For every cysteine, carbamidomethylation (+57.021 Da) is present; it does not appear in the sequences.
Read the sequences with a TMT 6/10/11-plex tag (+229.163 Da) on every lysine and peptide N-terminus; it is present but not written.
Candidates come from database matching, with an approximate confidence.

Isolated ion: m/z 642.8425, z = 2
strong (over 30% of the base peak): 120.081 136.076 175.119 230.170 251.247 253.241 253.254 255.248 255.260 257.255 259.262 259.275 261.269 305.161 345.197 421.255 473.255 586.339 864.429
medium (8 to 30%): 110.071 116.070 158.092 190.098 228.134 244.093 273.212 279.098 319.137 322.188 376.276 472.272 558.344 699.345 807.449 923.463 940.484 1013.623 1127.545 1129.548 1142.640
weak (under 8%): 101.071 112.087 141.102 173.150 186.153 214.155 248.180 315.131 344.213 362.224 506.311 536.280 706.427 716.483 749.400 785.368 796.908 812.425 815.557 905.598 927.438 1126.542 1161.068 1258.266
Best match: DQIYDVFR
Match probability: 99%
Mods: only the fixed ones; Formula: C56[13C]4H90N13[15N]O17; Error: -0.7 ppm; Backbone bonds with an ion: 7 of 7; Protein match: RNA helicase (MGAL_10B032389, A0A8B6F7Z1); Position in protein: 347-354; Residues the ladder does not order: none
Peak annotations: {"101.07": "Q immonium", "112.09": "R-NH3 immonium", "120.08": "F immonium", "136.08": "Y immonium", "158.09": "y1-NH3", "175.12": "y1", "230.17": "whole tag", "305.16": "y2-NH3", "322.19": "y2", "345.20": "b1", "421.26": "y3", "473.26": "b2", "536.28": "y4", "558.34": "a3", "586.34": "b3", "699.35": "y5", "749.40": "b4", "812.43": "y6", "864.43": "b5", "923.46": "y7-NH3", "940.48": "y7"}

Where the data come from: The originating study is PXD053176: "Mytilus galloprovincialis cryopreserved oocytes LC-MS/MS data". Sample organism: Mytilus galloprovincialis. Proteins were proteolysed with trypsin. Which instrument? LTQ Orbitrap Elite.